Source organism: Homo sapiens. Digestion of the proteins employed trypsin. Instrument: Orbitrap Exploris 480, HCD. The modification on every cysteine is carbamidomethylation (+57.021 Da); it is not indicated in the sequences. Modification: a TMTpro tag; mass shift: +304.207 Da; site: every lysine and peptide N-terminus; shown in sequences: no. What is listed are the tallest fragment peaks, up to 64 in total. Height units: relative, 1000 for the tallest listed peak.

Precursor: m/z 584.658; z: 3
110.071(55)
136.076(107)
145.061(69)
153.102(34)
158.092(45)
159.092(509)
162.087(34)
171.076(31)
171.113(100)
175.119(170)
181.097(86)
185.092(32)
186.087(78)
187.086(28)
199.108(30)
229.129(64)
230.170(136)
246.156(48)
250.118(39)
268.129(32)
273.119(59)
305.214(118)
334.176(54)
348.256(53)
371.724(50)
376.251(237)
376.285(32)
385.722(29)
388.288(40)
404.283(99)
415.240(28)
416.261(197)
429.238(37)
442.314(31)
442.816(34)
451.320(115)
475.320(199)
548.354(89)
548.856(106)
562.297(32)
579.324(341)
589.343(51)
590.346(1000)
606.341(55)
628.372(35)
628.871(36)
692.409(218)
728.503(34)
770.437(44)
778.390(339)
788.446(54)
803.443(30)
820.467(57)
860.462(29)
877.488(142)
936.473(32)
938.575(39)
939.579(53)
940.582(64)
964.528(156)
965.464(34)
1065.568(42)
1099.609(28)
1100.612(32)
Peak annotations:
- 136.076: immonium Y
- 145.061: internal-SG
- 158.092: y1-17
- 171.113: internal-GL
- 175.119: y1
- 181.097: internal-PT-18
- 186.087: internal-GQ
- 199.108: internal-PT
- 229.129: y2-17
- 246.156: y2
- 273.119: internal-SGQ
- 305.214: cleaved tag
- 334.176: internal-LYG
- 348.256: a1
- 376.251: b1
- 416.261: y4
- 475.320: b2
- 562.297: y5-17
- 579.324: y5
- 590.346: b3
- 692.409: y6
- 770.437: b5-18
- 788.446: b5
- 803.443: y7-17
- 820.467: y7
- 860.462: y8-17
- 877.488: y8
- 964.528: y9
- 1065.568: y10
Putative peptide: AVDPTSGQLYGLAR
How sure: near certain, 99%
Calculated monoisotopic mass: 1750.9538 Da
Cleavages seen: 12 of 13
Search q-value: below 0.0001
Order taken from the database: G11-L12